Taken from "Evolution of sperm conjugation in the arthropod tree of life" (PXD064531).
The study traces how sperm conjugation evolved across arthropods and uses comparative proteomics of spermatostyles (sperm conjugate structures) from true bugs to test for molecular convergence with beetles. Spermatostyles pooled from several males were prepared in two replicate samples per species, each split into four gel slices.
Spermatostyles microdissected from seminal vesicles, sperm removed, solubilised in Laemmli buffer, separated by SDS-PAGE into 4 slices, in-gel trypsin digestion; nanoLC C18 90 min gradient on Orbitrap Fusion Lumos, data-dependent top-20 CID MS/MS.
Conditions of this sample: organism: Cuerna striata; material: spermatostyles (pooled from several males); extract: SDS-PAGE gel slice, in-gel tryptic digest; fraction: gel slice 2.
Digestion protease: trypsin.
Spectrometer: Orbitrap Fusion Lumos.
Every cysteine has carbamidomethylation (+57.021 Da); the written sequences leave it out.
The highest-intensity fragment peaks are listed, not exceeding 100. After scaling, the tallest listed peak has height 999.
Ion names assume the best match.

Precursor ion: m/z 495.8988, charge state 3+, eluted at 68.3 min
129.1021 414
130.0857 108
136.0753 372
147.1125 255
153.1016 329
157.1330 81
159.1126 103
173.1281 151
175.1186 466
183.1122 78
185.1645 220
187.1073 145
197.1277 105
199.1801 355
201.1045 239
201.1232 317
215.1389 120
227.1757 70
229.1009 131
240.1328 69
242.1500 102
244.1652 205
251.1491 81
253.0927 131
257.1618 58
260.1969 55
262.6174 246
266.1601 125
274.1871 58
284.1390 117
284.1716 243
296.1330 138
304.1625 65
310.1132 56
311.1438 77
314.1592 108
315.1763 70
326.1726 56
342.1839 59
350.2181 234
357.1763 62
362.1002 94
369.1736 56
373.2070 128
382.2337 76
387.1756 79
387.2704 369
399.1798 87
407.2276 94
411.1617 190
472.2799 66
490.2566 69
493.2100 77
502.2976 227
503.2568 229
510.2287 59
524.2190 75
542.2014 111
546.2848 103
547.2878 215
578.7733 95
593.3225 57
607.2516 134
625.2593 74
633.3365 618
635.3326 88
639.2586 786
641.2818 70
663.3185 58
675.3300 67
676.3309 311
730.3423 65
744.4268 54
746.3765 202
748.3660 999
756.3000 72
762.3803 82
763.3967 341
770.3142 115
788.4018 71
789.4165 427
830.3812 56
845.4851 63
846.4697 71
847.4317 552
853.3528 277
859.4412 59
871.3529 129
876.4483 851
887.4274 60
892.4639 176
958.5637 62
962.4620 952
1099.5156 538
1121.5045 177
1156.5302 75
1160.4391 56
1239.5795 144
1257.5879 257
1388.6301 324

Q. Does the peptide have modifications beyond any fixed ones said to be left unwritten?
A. None to report.

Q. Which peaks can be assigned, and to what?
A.
175.1186 → y1
201.1045 → a2
229.1009 → b2
253.0927 → int(HD)
257.1618 → y2-NH3
262.6174 → b5²⁺
274.1871 → y2
296.1330 → int(TGH)
310.1132 → int(GHD)
362.1002 → int(DMD)
387.2704 → y3
411.1617 → int(TGHD)
502.2976 → y4
578.7733 → y10²⁺
633.3365 → y5
639.2586 → b6
748.3660 → y6
847.4317 → y7
853.3528 → b8
962.4620 → y8
1099.5156 → y9
1156.5302 → y10
1239.5795 → y11-H2O
1257.5879 → y11
1388.6301 → y12

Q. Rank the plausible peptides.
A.
1. PMTGHDVDMDLVR (prob. 99%)

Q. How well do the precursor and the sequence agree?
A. The calculated value is m/z 495.8990, and the resulting error is -0.4 ppm.